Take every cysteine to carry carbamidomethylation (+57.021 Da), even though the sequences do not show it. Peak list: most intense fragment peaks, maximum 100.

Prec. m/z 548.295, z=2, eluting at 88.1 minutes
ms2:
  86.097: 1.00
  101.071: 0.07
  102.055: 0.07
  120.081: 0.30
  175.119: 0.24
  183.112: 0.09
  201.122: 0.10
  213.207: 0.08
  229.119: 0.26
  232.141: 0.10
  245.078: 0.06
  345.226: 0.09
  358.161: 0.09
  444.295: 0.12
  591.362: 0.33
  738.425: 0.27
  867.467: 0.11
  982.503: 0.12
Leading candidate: LDEFFVLGR, almost certain
Mods: none | Molecular formula: C52H78N12O14 | Calculated monoisotopic mass: 1094.5760 Da | Share of listed intensity explained: 93% | Neutral mass: 1094.575 Da
Identified fragments:
86.097 → imm(L/I)
102.055 → imm(E)
120.081 → imm(F)
175.119 → y1
201.122 → a2
229.119 → b2
232.141 → y2
245.078 → int. DE
345.226 → y3
358.161 → b3
444.295 → y4
591.362 → y5
738.425 → y6
867.467 → y7
982.503 → y8

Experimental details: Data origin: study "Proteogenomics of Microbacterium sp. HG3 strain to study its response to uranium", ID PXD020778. Sample: Microbacterium sp. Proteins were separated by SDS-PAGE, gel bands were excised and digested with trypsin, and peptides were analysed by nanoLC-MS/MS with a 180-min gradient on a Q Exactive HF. Sample details: strain: HG3. Proteins were cut into peptides with trypsin. Measured on Q Exactive HF.